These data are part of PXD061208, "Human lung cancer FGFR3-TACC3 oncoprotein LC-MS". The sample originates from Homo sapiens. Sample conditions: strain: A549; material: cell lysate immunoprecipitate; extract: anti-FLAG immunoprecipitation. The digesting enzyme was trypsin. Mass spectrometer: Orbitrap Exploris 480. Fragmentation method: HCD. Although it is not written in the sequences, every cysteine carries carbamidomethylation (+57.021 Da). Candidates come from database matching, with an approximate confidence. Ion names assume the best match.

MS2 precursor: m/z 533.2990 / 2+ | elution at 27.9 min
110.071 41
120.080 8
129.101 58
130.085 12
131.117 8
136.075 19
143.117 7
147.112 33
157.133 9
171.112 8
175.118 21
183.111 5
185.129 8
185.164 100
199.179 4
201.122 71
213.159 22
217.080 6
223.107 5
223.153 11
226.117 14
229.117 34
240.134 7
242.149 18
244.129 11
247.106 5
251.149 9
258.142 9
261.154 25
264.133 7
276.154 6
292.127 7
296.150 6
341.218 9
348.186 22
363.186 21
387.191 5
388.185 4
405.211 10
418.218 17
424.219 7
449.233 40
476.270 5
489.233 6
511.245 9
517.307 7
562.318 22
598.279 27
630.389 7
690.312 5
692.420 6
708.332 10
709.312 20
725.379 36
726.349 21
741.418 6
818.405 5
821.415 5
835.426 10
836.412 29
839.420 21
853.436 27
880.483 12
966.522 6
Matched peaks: y1 +K 147.112; y2 +N 261.154; y3 +S 348.186; y4 +T 449.233; y5 +L 562.318; y6 +Y 725.379; y7 +Q 853.436; y8 +I 966.522; b2 +VI 213.159; b3 +Q 341.218; y1-H2O 129.101; y1-NH3 130.085; y2-NH3 244.129; y7-H2O 835.426; y7-NH3 836.412; y7-H2O++ 418.218; a2 185.164; IQ internal 242.149; QY-CO internal 264.133; QY internal 292.127; IQY internal 405.211; immonium Y 136.075
Match: VIQYLTSNK
Match confidence: secure
PTMs: none
Formula: C48H80N12O15
Mass error: -3.0 ppm
Cleavages seen: 8 of 8
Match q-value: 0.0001
From protein: Nuclear valosin-containing protein-like (NVL, O15381)
Residues: 17-25
Precursor neutral mass: 1064.583 Da
Residues the ladder does not order: none